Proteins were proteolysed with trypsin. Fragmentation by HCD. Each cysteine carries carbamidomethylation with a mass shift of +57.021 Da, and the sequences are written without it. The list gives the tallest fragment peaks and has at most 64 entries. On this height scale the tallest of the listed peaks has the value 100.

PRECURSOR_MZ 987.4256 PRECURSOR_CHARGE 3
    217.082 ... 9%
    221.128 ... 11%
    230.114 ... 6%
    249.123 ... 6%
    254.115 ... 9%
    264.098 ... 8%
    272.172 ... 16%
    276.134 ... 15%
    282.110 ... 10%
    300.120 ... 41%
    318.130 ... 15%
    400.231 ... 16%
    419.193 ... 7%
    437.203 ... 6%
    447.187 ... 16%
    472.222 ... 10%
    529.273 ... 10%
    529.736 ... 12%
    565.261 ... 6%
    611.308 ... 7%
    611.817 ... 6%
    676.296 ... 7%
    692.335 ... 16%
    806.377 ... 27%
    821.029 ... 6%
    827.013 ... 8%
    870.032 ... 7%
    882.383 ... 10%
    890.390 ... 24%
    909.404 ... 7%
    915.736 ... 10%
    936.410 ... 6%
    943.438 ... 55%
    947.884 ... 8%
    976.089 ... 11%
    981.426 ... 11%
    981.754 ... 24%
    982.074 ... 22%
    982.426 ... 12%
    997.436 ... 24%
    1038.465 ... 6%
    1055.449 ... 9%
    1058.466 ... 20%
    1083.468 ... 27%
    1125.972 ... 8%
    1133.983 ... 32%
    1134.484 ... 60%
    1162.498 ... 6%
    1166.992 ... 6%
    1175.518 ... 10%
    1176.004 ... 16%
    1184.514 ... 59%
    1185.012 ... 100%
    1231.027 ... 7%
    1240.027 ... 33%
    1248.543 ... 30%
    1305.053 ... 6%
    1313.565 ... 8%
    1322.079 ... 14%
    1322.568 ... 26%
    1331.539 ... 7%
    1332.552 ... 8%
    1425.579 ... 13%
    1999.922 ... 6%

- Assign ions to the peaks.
  1185.01 -> y20^2+ isotope; 1134.48 -> y19^2+ isotope; 1184.51 -> y20^2+; 943.44 -> y7; 300.12 -> b3-18; 1240.03 -> y21-17^2+; 1133.98 -> y19^2+; 1248.54 -> y21^2+; 1083.47 -> y18^2+; 806.38 -> y6; 997.44 -> y16^2+; 981.75 -> parent-17^3+; 890.39 -> y14^2+; 1058.47 -> y8; 692.34 -> y5; 1176.00 -> y20-17^2+; 400.23 -> y3; 272.17 -> y2; 447.19 -> b4-18; 276.13 -> internal-FQ; 318.13 -> b3; 1322.08 -> y22^2+; 529.74 -> y8^2+; 981.43 -> parent-18^3+; 221.13 -> internal-TF-28; 529.27 -> y4; 472.22 -> y7^2+; 217.08 -> b2; 1125.97 -> b20-18^2+; 1313.57 -> y11-18; 676.30 -> b6-18; 230.11 -> internal-QT; 249.12 -> internal-TF

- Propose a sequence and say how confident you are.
  ESTFQTTGDVDRYETGDDHNYEQPR
Estimated confidence: 0.99

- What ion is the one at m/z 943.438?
  m/z 943.438 is due to y7, that is, the last 7 residues (HNYEQPR), charge 1+.